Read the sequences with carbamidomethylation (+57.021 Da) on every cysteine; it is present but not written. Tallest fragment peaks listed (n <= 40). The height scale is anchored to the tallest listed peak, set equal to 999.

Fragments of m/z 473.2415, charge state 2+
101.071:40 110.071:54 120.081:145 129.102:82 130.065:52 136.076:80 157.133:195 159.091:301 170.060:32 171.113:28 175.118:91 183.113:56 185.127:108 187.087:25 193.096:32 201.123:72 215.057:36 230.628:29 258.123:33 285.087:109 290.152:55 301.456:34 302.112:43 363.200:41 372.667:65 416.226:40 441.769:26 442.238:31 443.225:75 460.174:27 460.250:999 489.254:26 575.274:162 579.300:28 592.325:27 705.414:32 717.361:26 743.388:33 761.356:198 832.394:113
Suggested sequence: LAWDPTSR (prob. 0.99)
Mods: none | Calculated monoisotopic mass: 944.4716 Da | Precursor mass error: -3.3 ppm | Share of listed intensity explained: 67% | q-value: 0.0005 | Observed mass: 944.468 Da | Order taken from the database: T6-S7
Peak labels:
* 175.118 = y1
* 363.200 = y3
* 460.250 = y4
* 230.628 = y4 2+
* 575.274 = y5
* 761.356 = y6
* 832.394 = y7
* 185.127 = b2
* 442.238 = y4-H2O
* 443.225 = y4-NH3
* 372.667 = y6-NH3 2+
* 157.133 = a2
* 258.123 = internal AW
* 302.112 = internal WD
* 159.091 = imm. W

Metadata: Organism(s): Sus scrofa domesticus. Enzyme: trypsin. Fragmentation: HCD; instrument: Q Exactive HF.